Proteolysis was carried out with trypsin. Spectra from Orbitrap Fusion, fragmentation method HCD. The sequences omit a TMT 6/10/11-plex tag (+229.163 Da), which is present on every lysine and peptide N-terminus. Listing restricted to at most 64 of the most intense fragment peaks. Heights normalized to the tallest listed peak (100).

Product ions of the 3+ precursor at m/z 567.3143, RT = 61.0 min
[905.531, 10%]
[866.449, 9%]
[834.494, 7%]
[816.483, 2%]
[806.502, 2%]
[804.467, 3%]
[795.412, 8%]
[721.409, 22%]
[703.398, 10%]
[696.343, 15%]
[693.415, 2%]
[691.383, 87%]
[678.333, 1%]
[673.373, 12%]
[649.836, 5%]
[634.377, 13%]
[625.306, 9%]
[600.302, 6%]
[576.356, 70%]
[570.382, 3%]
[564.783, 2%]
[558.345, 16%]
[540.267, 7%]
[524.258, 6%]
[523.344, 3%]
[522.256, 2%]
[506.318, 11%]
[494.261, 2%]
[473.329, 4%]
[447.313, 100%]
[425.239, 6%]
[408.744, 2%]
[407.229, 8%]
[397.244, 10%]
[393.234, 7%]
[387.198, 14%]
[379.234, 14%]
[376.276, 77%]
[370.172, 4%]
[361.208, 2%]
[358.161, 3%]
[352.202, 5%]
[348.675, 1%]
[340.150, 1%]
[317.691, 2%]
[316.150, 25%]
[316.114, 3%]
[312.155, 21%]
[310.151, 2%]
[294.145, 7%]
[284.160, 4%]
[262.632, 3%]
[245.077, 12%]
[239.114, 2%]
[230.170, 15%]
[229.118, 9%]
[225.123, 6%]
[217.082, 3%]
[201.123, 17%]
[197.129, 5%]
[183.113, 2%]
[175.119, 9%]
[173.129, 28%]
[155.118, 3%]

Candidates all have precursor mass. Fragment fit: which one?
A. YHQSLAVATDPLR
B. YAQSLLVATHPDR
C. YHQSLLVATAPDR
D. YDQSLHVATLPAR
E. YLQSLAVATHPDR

Option: E; peptide: YLQSLAVATHPDR.

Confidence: high
Peaks accounted for:
| m/z | ion |
|---|---|
| 175.119 | y1 |
| 230.170 | cleaved tag |
| 262.632 | y4 2+ |
| 310.151 | internal ATH |
| 348.675 | y6 2+ |
| 370.172 | y3-NH3 |
| 387.198 | y3 |
| 393.234 | b1 |
| 506.318 | b2 |
| 524.258 | y4 |
| 625.306 | y5 |
| 634.377 | b3 |
| 678.333 | y6-H2O |
| 693.415 | a4 |
| 696.343 | y6 |
| 703.398 | b4-H2O |
| 721.409 | b4 |
| 795.412 | y7 |
| 806.502 | a5 |
| 816.483 | b5-H2O |
| 834.494 | b5 |
| 866.449 | y8 |
| 905.531 | b6 |